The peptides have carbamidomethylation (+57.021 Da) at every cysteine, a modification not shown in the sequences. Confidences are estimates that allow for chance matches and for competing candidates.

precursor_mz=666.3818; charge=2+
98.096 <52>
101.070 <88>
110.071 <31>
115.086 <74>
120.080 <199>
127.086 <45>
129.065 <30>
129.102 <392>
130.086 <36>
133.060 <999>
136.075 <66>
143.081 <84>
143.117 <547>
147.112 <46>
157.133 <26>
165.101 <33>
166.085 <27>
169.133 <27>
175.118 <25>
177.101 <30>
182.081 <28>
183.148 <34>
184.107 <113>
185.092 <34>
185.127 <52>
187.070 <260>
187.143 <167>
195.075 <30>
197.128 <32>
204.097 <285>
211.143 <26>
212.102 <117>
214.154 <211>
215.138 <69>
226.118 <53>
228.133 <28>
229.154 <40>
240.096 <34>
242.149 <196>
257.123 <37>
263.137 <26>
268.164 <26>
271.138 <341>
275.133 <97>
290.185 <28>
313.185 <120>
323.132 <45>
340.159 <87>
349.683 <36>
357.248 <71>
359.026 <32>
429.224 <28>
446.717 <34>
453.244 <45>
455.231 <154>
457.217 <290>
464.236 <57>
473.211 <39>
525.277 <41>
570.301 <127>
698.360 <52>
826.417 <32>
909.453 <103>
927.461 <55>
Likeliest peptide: unassigned
Precursor neutral mass: 1330.749 Da

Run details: Cleaved with trypsin. Precursor fragmentation: HCD.